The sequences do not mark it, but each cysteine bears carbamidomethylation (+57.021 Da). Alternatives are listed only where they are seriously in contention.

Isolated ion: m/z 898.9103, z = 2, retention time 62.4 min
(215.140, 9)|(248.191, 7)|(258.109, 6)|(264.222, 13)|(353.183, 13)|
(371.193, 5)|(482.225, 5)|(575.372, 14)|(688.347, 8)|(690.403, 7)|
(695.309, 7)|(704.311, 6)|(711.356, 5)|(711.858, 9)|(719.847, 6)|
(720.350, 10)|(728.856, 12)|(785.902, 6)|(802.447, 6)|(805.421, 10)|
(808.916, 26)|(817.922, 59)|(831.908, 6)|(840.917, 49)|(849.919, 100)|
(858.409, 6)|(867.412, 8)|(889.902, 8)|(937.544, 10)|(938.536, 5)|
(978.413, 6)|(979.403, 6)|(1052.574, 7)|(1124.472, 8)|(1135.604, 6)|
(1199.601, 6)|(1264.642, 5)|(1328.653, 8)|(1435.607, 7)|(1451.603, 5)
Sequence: ELQEM(+15.99)DK(+4.03)DDES(+79.97)LIK(+4.03) - firm
PTMs: oxidation on M5, a SILAC label on K7, phosphorylation on S11 and a SILAC label on K14
Elemental formula: C70H110[2H]8N17O33PS
Theoretical neutral mass: 1795.8038 Da
Mass error: +1.2 ppm
Bonds covered: 3 of 13
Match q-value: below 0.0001
Protein's organism: Homo sapiens
Neutral mass: 1795.806 Da
Order taken from the database: E1-Q3, E4-D9, E10-L12, I13-K14
Peaks accounted for: 215.14 a2, 258.11 internal QE, 264.22 y2, 353.18 b3-H2O, 371.19 b3, 482.23 b4-H2O, 575.37 y5-H3PO4, 690.40 y6-H3PO4, 728.86 y12-H3PO4++, 805.42 y7-H3PO4, 849.92 prec-H3PO4++, 889.90 prec-H2O++, 937.54 y8-H3PO4, 1052.57 y9-H3PO4, 1124.47 b9, 1199.60 y10-H3PO4, 1328.65 y11-H3PO4, 1435.61 b12-H3PO4

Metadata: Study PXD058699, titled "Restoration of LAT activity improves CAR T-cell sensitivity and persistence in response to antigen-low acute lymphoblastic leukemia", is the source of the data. The material is from Homo sapiens. The sample: strain: Jurkat (CD22BBz CAR clone) co-incubated with NALM6; material: cells; time: 15 min co-incubation; extract: phosphopeptides (TiO2 and Fe-NTA enrichment); fraction: high pH fraction 5. Proteolytic enzyme: trypsin. The fragmentation method was HCD, and the measurements were made on Q Exactive HF-X.